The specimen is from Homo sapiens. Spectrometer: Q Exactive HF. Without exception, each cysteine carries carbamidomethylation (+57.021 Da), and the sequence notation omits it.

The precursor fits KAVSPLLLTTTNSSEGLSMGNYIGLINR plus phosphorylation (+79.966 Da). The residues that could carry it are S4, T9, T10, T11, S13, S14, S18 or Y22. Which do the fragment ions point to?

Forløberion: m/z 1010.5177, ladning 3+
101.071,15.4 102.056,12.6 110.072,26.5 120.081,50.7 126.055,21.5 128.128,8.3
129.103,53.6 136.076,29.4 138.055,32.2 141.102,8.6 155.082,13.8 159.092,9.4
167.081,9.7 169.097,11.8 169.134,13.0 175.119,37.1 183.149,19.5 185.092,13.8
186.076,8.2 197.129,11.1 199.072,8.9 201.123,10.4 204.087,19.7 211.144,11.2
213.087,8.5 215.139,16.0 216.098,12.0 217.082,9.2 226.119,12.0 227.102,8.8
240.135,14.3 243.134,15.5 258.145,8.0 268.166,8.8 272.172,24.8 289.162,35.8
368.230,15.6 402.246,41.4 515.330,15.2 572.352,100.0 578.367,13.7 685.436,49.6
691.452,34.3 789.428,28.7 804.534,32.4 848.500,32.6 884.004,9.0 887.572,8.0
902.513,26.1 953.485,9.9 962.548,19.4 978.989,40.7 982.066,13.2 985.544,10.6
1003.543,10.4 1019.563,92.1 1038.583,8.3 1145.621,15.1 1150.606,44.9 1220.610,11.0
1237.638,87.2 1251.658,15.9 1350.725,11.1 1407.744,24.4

b7 at 789.428 and b8 at 902.513 can be explained by S4 but not by T9. S4 fits b7 at 789.428 and b8 at 902.513; the alternative, T10, fails to. The ion evidence from b7 at 789.428 and b8 at 902.513 matches a modified S4 and not a modification on T11. Modification site S4, peptide KAVS[Phospho]PLLLTTTNSSEGLSMGNYIGLINR.

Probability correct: 0.99
Annotation: 102.056 [imm. E] | 136.076 [imm. Y] | 141.102 [b3-H2O++] | 175.119 [y1] | 183.149 [internal PL-CO] | 197.129 [internal LT-H2O] | 199.072 [internal SE-H2O] | 201.123 [internal LS] | 211.144 [internal PL] | 215.139 [internal LT] | 216.098 [internal TN] | 217.082 [internal SE] | 240.135 [internal GLS-H2O] | 258.145 [internal GLS] | 289.162 [y2] | 368.230 [b4-H3PO4] | 402.246 [y3] | 515.330 [y4] | 572.352 [y5] | 578.367 [b6-H3PO4] | 685.436 [y6] | 691.452 [b7-H3PO4] | 789.428 [b7] | 804.534 [b8-H3PO4] | 848.500 [y7] | 902.513 [b8] | 962.548 [y8] | 985.544 [b9-H2O] | 1019.563 [y9] | 1150.606 [y10] | 1220.610 [y11-NH3] | 1237.638 [y11] | 1350.725 [y12] | 1407.744 [y13]